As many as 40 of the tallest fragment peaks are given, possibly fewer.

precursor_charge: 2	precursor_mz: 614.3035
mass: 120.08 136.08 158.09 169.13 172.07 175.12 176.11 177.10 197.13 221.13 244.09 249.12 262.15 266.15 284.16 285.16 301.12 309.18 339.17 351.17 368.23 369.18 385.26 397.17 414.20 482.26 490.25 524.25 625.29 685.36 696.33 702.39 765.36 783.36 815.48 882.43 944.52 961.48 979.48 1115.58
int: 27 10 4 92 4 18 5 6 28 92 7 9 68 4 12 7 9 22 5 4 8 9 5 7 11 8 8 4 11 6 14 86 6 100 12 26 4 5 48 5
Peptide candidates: {"TFPVSATFDSR": "99%"}
Formula: C55H82N14O18; Share of listed intensity explained: 71%; Organism: Echinicola pacifica
Peak annotations: 120.08 imm. F, 158.09 y1-NH3, 169.13 int. PV-CO, 175.12 y1, 197.13 int. PV, 221.13 a2, 249.12 b2, 262.15 y2, 266.15 int. PVS-H2O, 284.16 int. PVS, 490.25 y9^2, 524.25 y4, 625.29 y5, 696.33 y6, 765.36 y7-H2O, 783.36 y7, 882.43 y8, 961.48 y9-H2O, 979.48 y9

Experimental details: The digestion used trypsin.